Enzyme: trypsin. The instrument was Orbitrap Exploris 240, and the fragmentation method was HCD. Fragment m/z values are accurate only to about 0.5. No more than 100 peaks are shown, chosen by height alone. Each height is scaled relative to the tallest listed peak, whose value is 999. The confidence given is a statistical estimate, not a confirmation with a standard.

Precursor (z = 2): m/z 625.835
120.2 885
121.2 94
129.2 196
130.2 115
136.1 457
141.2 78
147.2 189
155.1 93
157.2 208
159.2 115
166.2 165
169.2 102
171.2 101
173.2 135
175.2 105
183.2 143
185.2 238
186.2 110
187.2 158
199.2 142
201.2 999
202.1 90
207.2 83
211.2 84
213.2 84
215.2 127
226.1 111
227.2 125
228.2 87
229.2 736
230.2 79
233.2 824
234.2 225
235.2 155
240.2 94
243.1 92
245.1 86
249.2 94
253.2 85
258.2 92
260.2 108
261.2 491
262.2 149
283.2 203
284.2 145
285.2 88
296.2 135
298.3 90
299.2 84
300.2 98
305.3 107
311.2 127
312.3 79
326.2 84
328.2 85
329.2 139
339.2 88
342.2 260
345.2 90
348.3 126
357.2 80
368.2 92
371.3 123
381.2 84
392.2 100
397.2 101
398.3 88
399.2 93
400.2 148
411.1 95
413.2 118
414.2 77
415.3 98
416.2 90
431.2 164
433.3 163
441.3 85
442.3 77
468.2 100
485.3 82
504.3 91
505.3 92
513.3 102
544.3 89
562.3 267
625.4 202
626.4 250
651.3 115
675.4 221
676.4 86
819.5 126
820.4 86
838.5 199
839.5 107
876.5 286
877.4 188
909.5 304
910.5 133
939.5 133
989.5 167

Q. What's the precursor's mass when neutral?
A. It is 1249.655 Da, since (m/z − 1.00728) × 2 gives that value.

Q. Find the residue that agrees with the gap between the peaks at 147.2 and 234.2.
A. The spacing comes out at 87.0. That corresponds to serine (S), residue mass 87.0.

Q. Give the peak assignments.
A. 147.2: y1 | 234.2: y2 | 305.3: y3 | 433.3: y4 | 562.3: y5 | 675.4: y6 | 838.5: y7 | 909.5: y8 | 229.2: b2 | 342.2: b3 | 413.2: b4 | 129.2: y1-H2O | 415.3: y4-H2O | 544.3: y5-H2O | 211.2: b2-H2O | 201.2: a2 | 136.1: Imm-Y | 676.4: y6+i | 839.5: y7+i | 910.5: y8+i

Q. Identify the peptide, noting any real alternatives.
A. DLIAYIEQASK
Conf.: confident, 99%

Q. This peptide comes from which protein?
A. Cytochrome c (cytC, P00038), residues 98 to 108.

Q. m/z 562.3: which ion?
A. That's y5 at m/z 562.3, in other words the last 5 residues (EQASK), charge 1+.

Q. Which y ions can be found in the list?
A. y1, y2, y3, y4, y5, y6, y7 and y8.

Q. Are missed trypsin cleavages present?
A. Count: 0.